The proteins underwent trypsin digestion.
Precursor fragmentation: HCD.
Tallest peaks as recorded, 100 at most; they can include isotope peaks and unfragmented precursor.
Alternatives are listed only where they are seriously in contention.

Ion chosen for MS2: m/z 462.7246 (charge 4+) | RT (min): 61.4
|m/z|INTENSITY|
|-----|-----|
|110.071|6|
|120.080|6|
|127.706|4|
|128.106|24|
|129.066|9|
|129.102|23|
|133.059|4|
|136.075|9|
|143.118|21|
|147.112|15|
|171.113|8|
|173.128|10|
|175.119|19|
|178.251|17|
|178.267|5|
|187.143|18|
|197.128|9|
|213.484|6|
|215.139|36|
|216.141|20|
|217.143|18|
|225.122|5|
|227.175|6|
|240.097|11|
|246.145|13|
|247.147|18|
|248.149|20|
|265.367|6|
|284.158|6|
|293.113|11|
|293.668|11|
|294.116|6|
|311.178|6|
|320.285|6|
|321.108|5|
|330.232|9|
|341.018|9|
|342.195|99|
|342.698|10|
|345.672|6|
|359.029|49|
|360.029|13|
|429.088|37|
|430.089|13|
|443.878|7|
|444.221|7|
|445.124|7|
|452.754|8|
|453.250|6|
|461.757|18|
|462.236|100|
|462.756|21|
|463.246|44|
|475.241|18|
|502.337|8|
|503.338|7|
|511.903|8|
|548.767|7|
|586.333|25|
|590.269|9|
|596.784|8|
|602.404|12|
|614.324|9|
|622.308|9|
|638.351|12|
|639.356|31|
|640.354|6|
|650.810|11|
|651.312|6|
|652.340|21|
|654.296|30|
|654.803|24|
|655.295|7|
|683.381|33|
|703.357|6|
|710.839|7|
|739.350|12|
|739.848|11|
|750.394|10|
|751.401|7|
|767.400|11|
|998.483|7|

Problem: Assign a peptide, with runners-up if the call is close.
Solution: EQIGIDGHSHALDHYR - confident

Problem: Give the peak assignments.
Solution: 175.119 y1, 475.241 y3, 590.269 y4, 703.357 y5, 998.483 y8, 596.784 y10++, 654.296 y11++, 710.839 y12++, 739.350 y13++, 240.097 b2-H2O, 110.071 immonium H, 136.075 immonium Y, 654.803 y11++ M+1, 739.848 y13++ M+1

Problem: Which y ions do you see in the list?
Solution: y1, y3, y4, y5, y8, y10, y11, y12 and y13.